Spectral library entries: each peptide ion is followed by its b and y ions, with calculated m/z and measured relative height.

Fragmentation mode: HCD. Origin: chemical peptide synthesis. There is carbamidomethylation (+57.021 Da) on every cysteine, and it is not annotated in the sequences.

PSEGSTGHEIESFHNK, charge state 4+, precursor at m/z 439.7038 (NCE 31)
131.081;51(y2^2+) 147.113;301(y1) 185.092;287(b2) 199.611;106(y3^2+) 261.156;417(y2) 314.135;71(b3) 316.661;83(y5^2+) 377.162;159(b8^2+) 380.853;197(y9^3+) 381.182;148(y6^2+)
398.215;401(y3) 441.683;394(b9^2+) 498.225;101(b10^2+) 545.283;115(y4) 562.746;157(b11^2+) 570.775;184(y9^2+) 599.286;177(y10^2+) 632.315;377(y5) 649.810;127(y11^2+) 693.326;222(y12^2+)
721.837;1000(y13^2+) 761.358;280(y6) 874.442;132(y7) 1003.484;120(y8)

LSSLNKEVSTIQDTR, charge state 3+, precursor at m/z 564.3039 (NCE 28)
175.119;48(y1) 201.123;332(b2) 260.130;52(y4^2+) 276.167;619(y2) 288.155;34(b3) 316.672;124(y5^2+) 367.196;47(y6^2+) 386.714;65(b7^2+) 391.194;213(y3) 401.239;15(b4)
410.712;49(y7^2+) 436.248;39(b8^2+) 460.246;15(y8^2+) 479.764;24(b9^2+) 515.282;36(b5) 519.252;1000(y4) 530.288;50(b10^2+) 588.815;53(y10^2+) 632.336;373(y5) 643.377;68(b6)
645.836;156(y11^2+) 702.378;101(y12^2+) 708.372;24(b13^2+) 733.384;268(y6) 745.894;790(y13^2+) 772.420;242(b7) 789.410;726(y14^2+) 820.416;412(y7) 871.488;149(b8) 919.484;120(y8)
958.520;57(b9) 1048.527;93(y9) 1059.568;105(b10) 1172.652;12(b11) 1176.622;15(y10) 1290.665;11(y11)

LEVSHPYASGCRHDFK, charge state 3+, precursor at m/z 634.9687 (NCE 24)
147.113;395(y1) 243.134;521(b2) 294.181;603(y2) 566.293;343(b5) 669.306;987(y11^2+) 737.836;346(y12^2+) 781.352;575(y13^2+) 805.362;1000(b14^2+) 830.886;740(y14^2+) 878.897;171(b15^2+)
895.407;323(y15^2+)

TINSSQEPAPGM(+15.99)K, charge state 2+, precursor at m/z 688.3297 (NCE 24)
147.113;59(y1) 215.139;466(b2) 294.148;51(y2) 329.182;396(b3) 351.170;52(y3) 416.214;115(b4) 448.222;1000(y4) 503.246;48(b5) 519.260;60(y5) 524.242;50(y10^2+)
581.264;601(y11^2+) 616.312;880(y6) 631.305;78(b6) 745.355;290(y7) 760.347;297(b7) 873.413;226(y8) 928.437;264(b9) 960.445;287(y9) 1047.478;500(y10) 1161.521;774(y11)

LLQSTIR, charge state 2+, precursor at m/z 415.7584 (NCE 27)
175.119;76(y1) 227.175;159(b2) 238.645;3(y4^2+) 288.203;32(y2) 302.674;29(y5^2+) 355.234;16(b3) 359.216;38(y6^2+) 389.251;43(y3) 442.266;2(b4) 476.283;332(y4)
604.341;1000(y5) 717.425;167(y6)

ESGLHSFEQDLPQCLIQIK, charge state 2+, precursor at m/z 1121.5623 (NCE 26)
147.113;23(y1) 260.197;100(y2) 388.255;448(y3) 501.340;153(y4) 524.246;373(b5) 611.278;168(b6) 614.424;79(y5) 758.347;156(b7) 774.454;128(y6) 814.854;28(b14^2+)
871.396;124(b15^2+) 887.389;229(b8) 927.938;135(b16^2+) 928.472;637(y15^2+) 985.014;77(y16^2+) 991.967;291(b17^2+) 999.566;1000(y8) 1013.525;174(y17^2+) 1015.448;174(b9) 1048.510;360(b18^2+)
1057.041;209(y18^2+) 1130.475;403(b10) 1227.677;178(y10) 1243.559;764(b11) 1355.735;126(y11) 1468.670;36(b13) 1484.778;131(y12) 1631.846;107(y13) 1718.878;150(y14)

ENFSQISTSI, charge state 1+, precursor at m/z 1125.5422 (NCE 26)
219.134;18(y2) 244.093;94(b2) 320.182;33(y3) 391.161;202(b3) 407.214;36(y4) 478.193;112(b4) 520.298;96(y5) 606.252;551(b5) 648.356;86(y6) 719.336;1000(b6)
735.388;54(y7) 806.368;262(b7) 882.457;46(y8) 907.416;127(b8) 994.448;121(b9)